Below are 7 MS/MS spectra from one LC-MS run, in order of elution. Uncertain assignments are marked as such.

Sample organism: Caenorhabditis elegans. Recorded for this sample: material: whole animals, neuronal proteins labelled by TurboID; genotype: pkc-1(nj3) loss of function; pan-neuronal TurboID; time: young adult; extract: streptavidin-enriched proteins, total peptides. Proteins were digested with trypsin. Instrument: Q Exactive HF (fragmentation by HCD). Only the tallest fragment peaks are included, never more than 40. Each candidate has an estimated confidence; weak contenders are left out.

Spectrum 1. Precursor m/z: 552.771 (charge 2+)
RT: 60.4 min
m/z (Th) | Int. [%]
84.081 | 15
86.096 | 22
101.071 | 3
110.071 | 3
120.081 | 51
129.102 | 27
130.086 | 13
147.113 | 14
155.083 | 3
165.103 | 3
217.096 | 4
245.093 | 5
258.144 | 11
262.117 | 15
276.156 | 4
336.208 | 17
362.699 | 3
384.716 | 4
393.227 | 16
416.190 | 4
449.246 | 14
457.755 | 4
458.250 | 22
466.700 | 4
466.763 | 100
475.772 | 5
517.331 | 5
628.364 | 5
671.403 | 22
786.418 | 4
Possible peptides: unassigned

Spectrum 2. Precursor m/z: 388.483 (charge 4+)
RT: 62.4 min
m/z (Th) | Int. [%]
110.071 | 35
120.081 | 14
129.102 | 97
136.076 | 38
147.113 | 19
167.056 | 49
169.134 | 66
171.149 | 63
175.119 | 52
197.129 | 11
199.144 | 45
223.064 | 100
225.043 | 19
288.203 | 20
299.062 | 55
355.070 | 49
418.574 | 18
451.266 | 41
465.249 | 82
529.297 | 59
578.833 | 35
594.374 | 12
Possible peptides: {"VVVPVKPTATGGNRR": "good"}
Labelled peaks: y_9^2+ = 465.249; a_2 = 171.149; y_10^2+ = 529.297; y_1 = 175.119; b_2 = 199.144; y_11^2+ = 578.833; y_12^3+ = 418.574

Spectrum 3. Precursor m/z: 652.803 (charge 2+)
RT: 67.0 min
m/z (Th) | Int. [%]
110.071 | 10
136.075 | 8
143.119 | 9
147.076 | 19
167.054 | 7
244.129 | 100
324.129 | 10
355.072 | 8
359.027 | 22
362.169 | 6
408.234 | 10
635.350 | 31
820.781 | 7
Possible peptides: {"AVGGEKQEMMPQ": "tentative"}
Labelled peaks: y_2 = 244.129; y_1 = 147.076; a_2 = 143.119

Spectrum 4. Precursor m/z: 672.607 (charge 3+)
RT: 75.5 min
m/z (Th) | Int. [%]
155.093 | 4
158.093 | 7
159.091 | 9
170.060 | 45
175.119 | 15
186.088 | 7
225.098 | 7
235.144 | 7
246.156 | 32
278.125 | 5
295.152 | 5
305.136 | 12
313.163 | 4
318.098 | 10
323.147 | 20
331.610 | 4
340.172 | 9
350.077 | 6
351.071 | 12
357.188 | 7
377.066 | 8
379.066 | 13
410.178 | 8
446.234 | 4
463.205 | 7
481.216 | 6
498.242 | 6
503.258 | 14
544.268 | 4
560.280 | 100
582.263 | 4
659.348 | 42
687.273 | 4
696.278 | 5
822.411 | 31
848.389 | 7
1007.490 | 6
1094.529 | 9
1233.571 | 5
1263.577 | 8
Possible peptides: unknown

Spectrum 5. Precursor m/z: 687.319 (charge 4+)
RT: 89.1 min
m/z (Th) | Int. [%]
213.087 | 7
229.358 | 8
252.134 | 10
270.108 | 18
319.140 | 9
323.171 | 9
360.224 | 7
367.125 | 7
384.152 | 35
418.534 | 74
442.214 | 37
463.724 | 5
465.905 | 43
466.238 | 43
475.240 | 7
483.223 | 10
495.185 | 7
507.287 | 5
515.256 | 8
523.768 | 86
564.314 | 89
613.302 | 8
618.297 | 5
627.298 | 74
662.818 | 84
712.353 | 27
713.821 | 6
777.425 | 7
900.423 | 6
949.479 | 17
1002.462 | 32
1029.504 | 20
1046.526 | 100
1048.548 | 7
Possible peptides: none found

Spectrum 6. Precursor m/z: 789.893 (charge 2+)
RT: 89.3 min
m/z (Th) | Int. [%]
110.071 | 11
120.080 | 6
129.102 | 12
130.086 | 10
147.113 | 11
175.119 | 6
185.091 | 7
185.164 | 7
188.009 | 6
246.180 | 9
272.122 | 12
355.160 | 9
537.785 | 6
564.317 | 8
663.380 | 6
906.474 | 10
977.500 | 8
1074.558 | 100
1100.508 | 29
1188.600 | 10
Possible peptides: not identified

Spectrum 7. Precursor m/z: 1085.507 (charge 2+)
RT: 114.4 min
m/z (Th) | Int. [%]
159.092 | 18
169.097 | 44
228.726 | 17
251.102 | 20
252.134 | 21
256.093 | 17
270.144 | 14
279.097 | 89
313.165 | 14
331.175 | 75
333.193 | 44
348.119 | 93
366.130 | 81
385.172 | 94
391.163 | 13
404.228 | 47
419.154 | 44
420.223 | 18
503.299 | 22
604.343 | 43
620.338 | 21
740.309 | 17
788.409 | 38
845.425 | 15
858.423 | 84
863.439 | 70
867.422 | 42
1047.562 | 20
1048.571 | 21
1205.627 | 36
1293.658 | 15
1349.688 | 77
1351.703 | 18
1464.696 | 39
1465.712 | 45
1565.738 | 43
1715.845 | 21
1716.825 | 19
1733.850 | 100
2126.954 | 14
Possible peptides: no reliable match